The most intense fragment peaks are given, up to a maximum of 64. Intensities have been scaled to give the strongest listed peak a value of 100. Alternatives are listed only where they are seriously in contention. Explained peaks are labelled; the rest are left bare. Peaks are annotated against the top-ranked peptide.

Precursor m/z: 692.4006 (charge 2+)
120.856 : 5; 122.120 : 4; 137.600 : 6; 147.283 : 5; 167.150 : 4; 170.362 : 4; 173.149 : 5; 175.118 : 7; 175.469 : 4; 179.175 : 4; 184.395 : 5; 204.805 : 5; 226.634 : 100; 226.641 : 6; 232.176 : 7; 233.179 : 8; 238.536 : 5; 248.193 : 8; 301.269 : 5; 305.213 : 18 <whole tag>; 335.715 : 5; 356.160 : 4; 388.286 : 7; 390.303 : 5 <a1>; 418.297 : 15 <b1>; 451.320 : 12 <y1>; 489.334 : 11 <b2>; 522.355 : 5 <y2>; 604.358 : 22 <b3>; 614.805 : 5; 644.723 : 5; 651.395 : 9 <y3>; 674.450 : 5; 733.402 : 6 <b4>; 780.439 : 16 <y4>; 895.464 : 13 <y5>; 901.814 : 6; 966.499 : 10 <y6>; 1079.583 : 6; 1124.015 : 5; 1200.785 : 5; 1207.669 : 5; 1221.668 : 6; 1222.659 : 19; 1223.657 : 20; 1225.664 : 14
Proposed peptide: (+304.21)-IADEEAK(+304.21) - 99%
Precursor mass error: -2.6 ppm; Bonds covered: 6 of 6; From protein: WD repeat-containing protein 35 (Wdr35, Q8BND3); Measured neutral mass: 1382.787 Da; Order not fixed by the main ion series: none

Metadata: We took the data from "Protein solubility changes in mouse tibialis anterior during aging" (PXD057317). Origin (species): Mus musculus. Recorded for this sample: material: tibialis anterior muscle; fraction: 54. For digestion, trypsin was used. Precursors were fragmented using HCD; instrument: Orbitrap Exploris 480.